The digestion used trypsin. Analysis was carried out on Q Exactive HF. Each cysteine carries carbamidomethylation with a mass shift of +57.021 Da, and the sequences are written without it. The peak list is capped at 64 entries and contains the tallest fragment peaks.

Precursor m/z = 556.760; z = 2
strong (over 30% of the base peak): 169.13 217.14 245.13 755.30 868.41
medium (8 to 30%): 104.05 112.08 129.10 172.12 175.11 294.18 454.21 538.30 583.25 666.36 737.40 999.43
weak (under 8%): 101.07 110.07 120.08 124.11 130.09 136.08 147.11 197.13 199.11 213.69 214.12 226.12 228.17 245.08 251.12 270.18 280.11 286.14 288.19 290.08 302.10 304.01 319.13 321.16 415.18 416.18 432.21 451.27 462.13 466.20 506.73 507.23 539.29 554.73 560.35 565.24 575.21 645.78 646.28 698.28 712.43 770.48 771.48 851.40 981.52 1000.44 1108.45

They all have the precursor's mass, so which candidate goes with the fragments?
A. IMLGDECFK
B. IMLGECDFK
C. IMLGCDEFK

Answer: A (IMLGDECFK).

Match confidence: 99%
Ions assigned:
- 217.14: a2
- 245.13: b2
- 755.30: y6
- 129.10: y1-H2O
- 454.21: y3
- 583.25: y4
- 104.05: immonium M
- 999.43: y8
- 294.18: y2
- 120.08: immonium F
- 147.11: y1
- 565.24: y4-H2O
- 698.28: y5
- 290.08: int EC
- 415.18: int LGDE
- 130.09: y1-NH3
- 462.13: int GDEC
- 286.14: int LGD
- 302.10: int GDE
- 245.08: int DE